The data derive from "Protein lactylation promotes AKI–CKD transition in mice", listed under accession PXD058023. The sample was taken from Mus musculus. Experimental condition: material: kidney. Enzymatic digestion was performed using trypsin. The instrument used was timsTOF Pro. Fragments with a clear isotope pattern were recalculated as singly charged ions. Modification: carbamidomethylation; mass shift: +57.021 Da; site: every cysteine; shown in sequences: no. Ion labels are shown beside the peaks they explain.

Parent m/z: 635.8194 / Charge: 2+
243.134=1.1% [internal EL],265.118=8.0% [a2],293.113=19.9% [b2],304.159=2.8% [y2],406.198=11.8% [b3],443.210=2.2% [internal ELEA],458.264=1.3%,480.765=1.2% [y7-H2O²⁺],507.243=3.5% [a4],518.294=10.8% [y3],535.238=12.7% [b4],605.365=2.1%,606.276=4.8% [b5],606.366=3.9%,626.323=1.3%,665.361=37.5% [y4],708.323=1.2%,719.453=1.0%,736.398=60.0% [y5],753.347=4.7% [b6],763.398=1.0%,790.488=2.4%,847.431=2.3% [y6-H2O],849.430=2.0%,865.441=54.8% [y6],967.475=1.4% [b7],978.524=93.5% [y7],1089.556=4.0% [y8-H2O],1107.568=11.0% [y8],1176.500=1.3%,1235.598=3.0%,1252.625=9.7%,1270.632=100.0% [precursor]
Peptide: YELEAFK(hib)ER (fairly high, 90%)
Modified residues: hydroxyisobutyrylation on K7; Chemical formula: C58H87N13O19; Monoisotopic mass: 1269.6241 Da; Share of listed intensity explained: 94%; Neutral mass: 1269.624 Da